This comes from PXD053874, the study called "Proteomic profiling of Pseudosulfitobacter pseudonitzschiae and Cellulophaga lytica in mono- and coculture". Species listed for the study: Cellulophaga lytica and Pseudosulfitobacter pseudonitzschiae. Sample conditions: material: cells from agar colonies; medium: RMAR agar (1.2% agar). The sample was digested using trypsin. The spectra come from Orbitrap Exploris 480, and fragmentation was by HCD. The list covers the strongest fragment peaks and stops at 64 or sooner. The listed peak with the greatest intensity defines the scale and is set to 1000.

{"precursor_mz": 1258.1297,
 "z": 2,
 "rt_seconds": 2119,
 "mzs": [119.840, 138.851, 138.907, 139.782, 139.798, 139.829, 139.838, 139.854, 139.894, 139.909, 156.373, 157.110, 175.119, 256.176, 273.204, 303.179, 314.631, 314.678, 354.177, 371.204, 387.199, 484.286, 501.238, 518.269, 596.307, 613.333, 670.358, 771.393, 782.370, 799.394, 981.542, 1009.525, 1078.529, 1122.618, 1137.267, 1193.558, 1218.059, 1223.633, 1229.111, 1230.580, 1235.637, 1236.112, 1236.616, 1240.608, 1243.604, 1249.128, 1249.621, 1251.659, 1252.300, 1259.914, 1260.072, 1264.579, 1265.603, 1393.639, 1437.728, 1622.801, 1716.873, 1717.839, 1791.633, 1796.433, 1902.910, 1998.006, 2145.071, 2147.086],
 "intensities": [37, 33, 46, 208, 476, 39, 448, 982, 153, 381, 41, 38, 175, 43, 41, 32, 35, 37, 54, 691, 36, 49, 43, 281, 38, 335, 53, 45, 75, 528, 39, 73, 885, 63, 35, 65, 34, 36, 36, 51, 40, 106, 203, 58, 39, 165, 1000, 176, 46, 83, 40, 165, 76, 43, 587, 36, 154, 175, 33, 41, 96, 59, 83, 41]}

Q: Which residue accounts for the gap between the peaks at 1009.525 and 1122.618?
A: A difference of 113.093 is observed; it matches leucine or isoleucine (L/I), residue mass 113.084.

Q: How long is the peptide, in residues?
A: Number of residues: 22.

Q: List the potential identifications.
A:
1. RVDLEGEPIIEADANFVENTQR (secure)

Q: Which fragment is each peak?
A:
- prec-NH3 2+, 1249.621
- y9, 1078.529
- b3, 371.204
- b13, 1437.728
- b7, 799.394
- b5, 613.333
- y4, 518.269
- b11, 1251.659
- y1, 175.119
- y11, 1264.579
- prec-H2O 2+, 1249.128
- y15, 1716.873
- y17, 1902.910
- y19, 2145.071
- b7-NH3, 782.370
- b9, 1009.525
- y10, 1193.558
- b10, 1122.618
- b18, 1998.006
- b3-NH3, 354.177
- b6, 670.358
- b4, 484.286
- y4-NH3, 501.238
- b2, 256.176
- y12, 1393.639
- a9, 981.542
- y1-H2O, 157.110
- b5-NH3, 596.307
- b15, 1622.801
- y3-NH3, 387.199
- y2, 303.179